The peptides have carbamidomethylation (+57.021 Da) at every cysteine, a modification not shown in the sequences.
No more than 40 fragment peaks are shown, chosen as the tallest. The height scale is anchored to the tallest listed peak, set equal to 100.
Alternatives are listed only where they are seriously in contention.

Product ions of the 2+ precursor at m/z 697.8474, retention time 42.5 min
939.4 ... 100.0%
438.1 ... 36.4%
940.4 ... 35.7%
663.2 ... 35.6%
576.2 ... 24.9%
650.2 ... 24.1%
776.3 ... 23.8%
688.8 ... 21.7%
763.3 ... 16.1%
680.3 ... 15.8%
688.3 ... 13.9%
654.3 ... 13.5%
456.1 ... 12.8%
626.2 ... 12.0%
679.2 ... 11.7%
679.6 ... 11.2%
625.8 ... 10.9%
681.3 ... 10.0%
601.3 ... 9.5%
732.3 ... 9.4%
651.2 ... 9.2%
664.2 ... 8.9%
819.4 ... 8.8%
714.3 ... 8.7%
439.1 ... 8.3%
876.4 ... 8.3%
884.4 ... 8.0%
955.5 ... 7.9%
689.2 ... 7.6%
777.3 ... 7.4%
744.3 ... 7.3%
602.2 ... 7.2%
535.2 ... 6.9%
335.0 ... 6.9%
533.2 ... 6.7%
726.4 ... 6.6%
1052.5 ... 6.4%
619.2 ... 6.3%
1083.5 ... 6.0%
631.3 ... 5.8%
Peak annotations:
mz,ion
576.2,y6+
663.2,y7+ +S
776.3,y8+ +I
939.4,y9+ +Y
1052.5,y10+ +I
625.8,y12++ +PT
654.3,y13++ +G
456.1,b5+
619.2,b6+ +Y
732.3,b7+ +I
819.4,b8+ +S
876.4,b9+ +G
438.1,b5-H2O+
601.3,b6-H2O+
714.3,b7-H2O+
688.8,precursor-H2O++
439.1,b5-H2O+ 13C
664.2,y7+ 13C
777.3,y8+ 13C
940.4,y9+ 13C
Likeliest peptide: SGPTIYISGDTAGR
How sure: 99%
Could also be: none close
Error: -2.5 ppm | Explained intensity: 66% | Bond coverage: 8 of 13 | Precursor neutral mass: 1393.680 Da | Stretches of unproven order: P3-T4, D10-R14

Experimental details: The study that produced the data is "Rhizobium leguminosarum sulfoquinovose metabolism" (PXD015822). The analysed material came from Rhizobium cf. leguminosarum. Experimental condition: material: whole cell lysate; treatment: sulfoquinovose. The digest was prepared with trypsin. How were the spectra acquired? On LTQ Orbitrap Elite, using CID. Fragment masses are of low resolution, good to about 0.5 m/z.